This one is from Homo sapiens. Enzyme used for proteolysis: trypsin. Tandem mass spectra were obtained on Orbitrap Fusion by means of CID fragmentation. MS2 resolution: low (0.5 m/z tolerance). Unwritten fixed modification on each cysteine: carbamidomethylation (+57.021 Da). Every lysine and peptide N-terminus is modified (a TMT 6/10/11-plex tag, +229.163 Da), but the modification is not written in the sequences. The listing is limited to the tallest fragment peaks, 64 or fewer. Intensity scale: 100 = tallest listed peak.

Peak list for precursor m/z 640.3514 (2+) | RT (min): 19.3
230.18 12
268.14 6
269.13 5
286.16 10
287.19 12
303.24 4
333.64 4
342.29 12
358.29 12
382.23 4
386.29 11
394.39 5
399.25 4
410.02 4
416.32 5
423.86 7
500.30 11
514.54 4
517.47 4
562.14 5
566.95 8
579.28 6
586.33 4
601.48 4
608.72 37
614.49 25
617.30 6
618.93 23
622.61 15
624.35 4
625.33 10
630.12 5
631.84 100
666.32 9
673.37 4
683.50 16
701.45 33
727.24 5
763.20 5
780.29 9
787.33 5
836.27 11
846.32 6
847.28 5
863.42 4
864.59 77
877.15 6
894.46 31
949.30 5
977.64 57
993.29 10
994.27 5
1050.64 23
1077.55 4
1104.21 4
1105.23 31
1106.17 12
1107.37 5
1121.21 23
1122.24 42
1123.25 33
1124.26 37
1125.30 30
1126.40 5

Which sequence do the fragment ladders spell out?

The precursor appears at m/z 640.3514 with charge 2+; its neutral mass is 1278.688 Da.

y ladder (C-terminus first), start = water + proton (19.018):
y2 303.24: +284.22 = a gap consistent with F + H, or H + M(+15.99), or Q + R
y3 416.32: +113.08 = L/I
y4 579.28: +162.96 = Y
y5 666.32: +87.04 = S
y6 780.29: +113.97 = N
y7 894.46: +114.17 = N
The last y ion falls 385.24 short of MH+, which corresponds to a gap consistent with R, or G + V, after taking off the terminal +229.16

Start at 1.007 (a proton) and follow the b series from the N-terminus:
b1 287.19: +286.18 = G with the terminal +229.16
b2 386.29: +99.10 = V
b3 500.30: +114.01 = N
b4 614.49: +114.19 = N
b5 701.45: +86.96 = S
b6 864.59: +163.14 = Y
b7 977.64: +113.05 = L/I
What is left from the last b ion to MH+ less water: 284.04 = a gap consistent with F + H, or H + M(+15.99), or Q + R

Result: GVNNSYL[gap 284.22], incomplete where a mass is shown. Any L could be I.

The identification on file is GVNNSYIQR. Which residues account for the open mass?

QR accounts for the 284.22 gap (calc. 284.160).
Its calculated mass is 1278.688 Da, and the precursor gives 1278.688.

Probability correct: 0.99
Peak assignments: 631.84: prec-H2O 2+, 864.59: b6, 977.64: b7, 701.45: b5, 894.46: y7, 614.49: b4, 683.50: b5-H2O, 358.29: a2, 287.19: b1, 500.30: b3, 386.29: b2, 286.16: y2-NH3, 666.32: y5, 780.29: y6, 579.28: y4, 416.32: y3, 673.37: a5, 399.25: y3-NH3, 303.24: y2